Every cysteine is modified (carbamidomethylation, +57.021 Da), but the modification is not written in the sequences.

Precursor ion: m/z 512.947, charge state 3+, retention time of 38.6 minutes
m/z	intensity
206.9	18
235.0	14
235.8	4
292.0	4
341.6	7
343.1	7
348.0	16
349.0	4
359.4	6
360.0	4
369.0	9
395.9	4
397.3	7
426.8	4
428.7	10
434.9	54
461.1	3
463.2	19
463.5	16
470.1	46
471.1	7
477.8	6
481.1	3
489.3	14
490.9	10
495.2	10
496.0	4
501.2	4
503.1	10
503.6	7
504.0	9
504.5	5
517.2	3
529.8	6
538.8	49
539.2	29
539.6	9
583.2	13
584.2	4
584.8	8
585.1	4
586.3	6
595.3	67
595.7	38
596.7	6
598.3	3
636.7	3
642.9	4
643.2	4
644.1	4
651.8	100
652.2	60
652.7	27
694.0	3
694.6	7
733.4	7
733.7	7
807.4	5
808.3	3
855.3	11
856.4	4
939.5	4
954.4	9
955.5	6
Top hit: AYIIHAGEVLTHGR 0.99
Chemical formula: C69H109N21O19; Cleavages seen: 8 of 13; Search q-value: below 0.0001
Fragment assignments:
206.9	18	a2
235.0	14	b2
235.8	4	n/a
292.0	4	n/a
341.6	7	n/a
343.1	7	n/a
348.0	16	b3
349.0	4	n/a
359.4	6	n/a
360.0	4	n/a
369.0	9	y3
395.9	4	n/a
397.3	7	n/a
426.8	4	n/a
428.7	10	n/a
434.9	54	y8^2 or y12^3
461.1	3	n/a
463.2	19	n/a
463.5	16	n/a
470.1	46	y4 or y9^2
471.1	7	n/a
477.8	6	b9^2
481.1	3	n/a
489.3	14	y13^3
490.9	10	n/a
495.2	10	n/a
496.0	4	n/a
501.2	4	n/a
503.1	10	n/a
503.6	7	n/a
504.0	9	n/a
504.5	5	n/a
517.2	3	n/a
529.8	6	n/a
538.8	49	y10^2
539.2	29	n/a
539.6	9	n/a
583.2	13	y5
584.2	4	y5 M+1
584.8	8	b11^2
585.1	4	n/a
586.3	6	n/a
595.3	67	y11^2
595.7	38	n/a
596.7	6	n/a
598.3	3	b5
636.7	3	n/a
642.9	4	n/a
643.2	4	n/a
644.1	4	n/a
651.8	100	y12^2
652.2	60	n/a
652.7	27	n/a
694.0	3	n/a
694.6	7	n/a
733.4	7	y13^2
733.7	7	n/a
807.4	5	n/a
808.3	3	n/a
855.3	11	b8
856.4	4	b8 M+1
939.5	4	y9
954.4	9	b9
955.5	6	b9 M+1

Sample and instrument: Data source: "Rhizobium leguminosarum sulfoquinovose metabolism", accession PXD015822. Sampled organism(s): Rhizobium cf. leguminosarum. Experimental condition: material: whole cell lysate; treatment: sulfoquinovose. The proteins were cleaved with trypsin. Instrument: LTQ Orbitrap Elite; fragmentation: CID. Fragment tolerance: 0.5 m/z.